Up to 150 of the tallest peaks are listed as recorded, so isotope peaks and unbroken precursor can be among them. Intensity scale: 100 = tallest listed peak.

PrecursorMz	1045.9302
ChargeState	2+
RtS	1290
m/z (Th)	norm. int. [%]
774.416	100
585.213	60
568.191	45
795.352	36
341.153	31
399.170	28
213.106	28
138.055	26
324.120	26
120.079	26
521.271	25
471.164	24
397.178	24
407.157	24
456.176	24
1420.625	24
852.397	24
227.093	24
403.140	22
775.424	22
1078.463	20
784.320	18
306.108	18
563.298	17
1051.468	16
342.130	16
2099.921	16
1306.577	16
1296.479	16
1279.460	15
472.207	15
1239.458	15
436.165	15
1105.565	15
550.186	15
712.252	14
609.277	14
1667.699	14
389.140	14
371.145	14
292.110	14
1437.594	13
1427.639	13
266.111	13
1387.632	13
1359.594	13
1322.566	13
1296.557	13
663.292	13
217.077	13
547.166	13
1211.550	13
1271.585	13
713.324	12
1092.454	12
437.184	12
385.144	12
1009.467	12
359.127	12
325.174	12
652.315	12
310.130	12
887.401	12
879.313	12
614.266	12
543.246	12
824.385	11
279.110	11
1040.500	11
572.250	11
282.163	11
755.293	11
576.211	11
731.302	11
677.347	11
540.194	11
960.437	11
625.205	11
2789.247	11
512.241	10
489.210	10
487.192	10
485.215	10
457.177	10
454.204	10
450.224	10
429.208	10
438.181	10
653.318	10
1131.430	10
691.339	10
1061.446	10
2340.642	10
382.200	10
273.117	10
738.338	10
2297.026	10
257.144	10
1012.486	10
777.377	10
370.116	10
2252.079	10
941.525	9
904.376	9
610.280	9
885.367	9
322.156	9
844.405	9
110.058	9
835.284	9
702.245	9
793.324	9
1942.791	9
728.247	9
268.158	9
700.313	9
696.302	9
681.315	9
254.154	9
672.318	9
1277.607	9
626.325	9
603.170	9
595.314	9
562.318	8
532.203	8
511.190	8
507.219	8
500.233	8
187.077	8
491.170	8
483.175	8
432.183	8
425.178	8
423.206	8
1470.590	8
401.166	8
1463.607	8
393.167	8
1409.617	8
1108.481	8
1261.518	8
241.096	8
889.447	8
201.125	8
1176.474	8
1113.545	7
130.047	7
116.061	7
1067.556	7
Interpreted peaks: y11 (1239.458), y12 (1296.479), y13 (1409.617), b3 (341.153), b4 (456.176), b5 (585.213), b7 (795.352), b8 (852.397), b10 (1078.463), b12 (1322.566), b13 (1437.594), y1-H2O (130.047), y4-NH3 (403.140), y12-NH3 (1279.460), b3-NH3 (324.120), b4-H2O (438.181), b5-NH3 (568.191), b10-NH3 (1061.446), b11-NH3 (1176.474), a8 (824.385), int(SNA) (273.117), int(PED) (342.130), int(PEDEPL) (681.315), imm F (120.079), b4 isotope (457.177)
Rank 1: NPEDEPLGPEDEDSFSNAE
Confidence: very likely, 90%
Modifications: none | Formula: C86H123N21O40 | Theoretical neutral mass: 2089.8236 Da | Matched intensity: 24% | Bonds covered: 9 of 18 | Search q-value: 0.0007

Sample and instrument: Material from Homo sapiens was analysed. Sample details: run type: fraction series; strain: IHW09031; material: HLA-homozygous B lymphoblastoid cells; medium: RPMI with 15% fetal bovine serum and sodium pyruvate; extract: HLA-DQ-bound peptides (SPVL3 antibody affinity eluate); fraction: RP-HPLC fraction 20. Protease treatment was omitted before the peptides were measured. Spectra from TripleTOF 5600.